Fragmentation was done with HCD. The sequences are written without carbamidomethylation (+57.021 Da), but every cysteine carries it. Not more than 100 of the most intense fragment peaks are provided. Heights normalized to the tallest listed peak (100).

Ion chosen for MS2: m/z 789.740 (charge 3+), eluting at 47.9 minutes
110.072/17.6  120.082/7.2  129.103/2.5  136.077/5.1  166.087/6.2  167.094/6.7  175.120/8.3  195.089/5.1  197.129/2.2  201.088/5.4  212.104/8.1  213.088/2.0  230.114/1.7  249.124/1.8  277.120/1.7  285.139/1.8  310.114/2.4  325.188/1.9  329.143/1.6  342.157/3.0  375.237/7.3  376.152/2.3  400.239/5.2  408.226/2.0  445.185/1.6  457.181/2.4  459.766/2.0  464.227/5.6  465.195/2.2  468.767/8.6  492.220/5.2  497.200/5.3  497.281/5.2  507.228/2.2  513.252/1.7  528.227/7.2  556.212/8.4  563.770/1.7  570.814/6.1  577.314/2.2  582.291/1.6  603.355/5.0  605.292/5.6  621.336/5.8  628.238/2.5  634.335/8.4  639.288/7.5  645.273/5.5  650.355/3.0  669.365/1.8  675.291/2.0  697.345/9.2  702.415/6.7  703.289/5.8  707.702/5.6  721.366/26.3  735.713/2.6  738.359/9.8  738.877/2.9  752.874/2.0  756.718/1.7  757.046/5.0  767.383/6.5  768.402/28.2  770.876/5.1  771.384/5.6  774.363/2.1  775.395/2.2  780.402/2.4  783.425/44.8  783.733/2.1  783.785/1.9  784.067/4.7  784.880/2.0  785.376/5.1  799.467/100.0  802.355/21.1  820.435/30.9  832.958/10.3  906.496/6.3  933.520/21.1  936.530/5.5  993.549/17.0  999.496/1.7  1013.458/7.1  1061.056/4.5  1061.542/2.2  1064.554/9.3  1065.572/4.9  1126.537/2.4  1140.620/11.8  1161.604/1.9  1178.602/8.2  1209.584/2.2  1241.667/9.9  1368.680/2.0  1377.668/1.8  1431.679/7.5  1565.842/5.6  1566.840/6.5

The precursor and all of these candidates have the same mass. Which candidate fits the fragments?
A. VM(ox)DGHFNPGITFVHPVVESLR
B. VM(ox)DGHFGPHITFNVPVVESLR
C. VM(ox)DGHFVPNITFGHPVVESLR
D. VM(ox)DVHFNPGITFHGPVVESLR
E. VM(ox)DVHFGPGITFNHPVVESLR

C (VM(ox)DGHFVPNITFGHPVVESLR).

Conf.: 99%
Fragment assignments:
175.120: y1
375.237: y3
603.355: y5
702.415: y6
799.467: y7
400.239: y7++
936.530: y8
468.767: y8++
993.549: y9
497.281: y9++
1140.620: y10
570.814: y10++
1241.667: y11
621.336: y11++
1565.842: y14
783.425: y14++
832.958: y15++
906.496: y16++
1061.056: y19++
707.702: y19+++
756.718: y20+++
556.212: b5
703.289: b6
802.355: b7
1013.458: b9
507.228: b9++
1126.537: b10
563.770: b10++
1431.679: b13
784.880: b14++
459.766: y8-H2O++
669.365: y12-NH3++
492.220: b5-CH4SO
639.288: b6-CH4SO
738.359: b7-CH4SO
1209.584: b11-H2O
605.292: b11-H2O++
528.227: a5
675.291: a6
774.363: a7
768.402: prec-CH4SO+++
783.733: prec-H2O+++
784.067: prec-NH3+++
167.094: internal GH-CO
195.089: internal GH
197.129: internal VP
212.104: internal PN
249.124: internal TF
310.114: internal DGH
325.188: internal PNI
342.157: internal GHF
457.181: internal DGHF
110.072: H immonium
120.082: F immonium
1566.840: y14 iso1